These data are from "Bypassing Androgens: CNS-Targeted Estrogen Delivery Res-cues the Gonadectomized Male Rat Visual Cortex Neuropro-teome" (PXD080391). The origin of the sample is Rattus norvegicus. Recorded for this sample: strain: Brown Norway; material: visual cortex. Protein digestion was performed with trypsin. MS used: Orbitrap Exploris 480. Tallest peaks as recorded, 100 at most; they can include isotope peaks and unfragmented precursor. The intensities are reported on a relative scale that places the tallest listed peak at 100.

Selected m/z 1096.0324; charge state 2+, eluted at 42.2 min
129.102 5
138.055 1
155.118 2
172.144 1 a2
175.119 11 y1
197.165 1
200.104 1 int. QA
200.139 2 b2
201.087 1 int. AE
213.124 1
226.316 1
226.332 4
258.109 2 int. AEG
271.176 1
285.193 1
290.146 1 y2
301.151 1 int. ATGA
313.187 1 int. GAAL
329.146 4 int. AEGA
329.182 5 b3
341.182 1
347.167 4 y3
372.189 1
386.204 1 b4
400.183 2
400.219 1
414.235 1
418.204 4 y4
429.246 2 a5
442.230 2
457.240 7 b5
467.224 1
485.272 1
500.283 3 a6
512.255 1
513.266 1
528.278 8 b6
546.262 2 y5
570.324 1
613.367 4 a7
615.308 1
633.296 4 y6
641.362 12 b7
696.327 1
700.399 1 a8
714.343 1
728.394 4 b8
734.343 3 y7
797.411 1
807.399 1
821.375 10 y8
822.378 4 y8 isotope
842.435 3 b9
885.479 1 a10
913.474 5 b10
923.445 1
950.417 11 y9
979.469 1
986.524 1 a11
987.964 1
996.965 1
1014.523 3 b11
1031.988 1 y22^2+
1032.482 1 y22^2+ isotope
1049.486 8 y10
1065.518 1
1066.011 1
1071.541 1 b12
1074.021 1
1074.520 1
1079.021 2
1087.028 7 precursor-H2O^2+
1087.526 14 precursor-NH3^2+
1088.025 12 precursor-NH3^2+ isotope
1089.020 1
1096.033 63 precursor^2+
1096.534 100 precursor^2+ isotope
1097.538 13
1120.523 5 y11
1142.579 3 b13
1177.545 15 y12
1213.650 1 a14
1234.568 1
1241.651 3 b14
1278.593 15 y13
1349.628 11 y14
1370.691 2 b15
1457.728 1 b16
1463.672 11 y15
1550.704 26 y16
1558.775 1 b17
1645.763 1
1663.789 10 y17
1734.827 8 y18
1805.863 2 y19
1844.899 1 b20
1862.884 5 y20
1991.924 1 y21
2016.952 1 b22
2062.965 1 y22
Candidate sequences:
1. KAEGAALSNATGAVESTSQAGDR (confidence 99%)
Modified residues: none | Molecular formula: C87H147N29O37 | Error: -0.5 ppm | Bond coverage: 22 of 22 | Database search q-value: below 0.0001 | Protein match: Protein kinase C and casein kinase substrate in neurons protein 1 (Pacsin1, Q9Z0W5) | Protein positions: 319-341 | Species: Rattus norvegicus | Precursor neutral mass: 2190.050 Da | Residues whose order the peaks leave open: none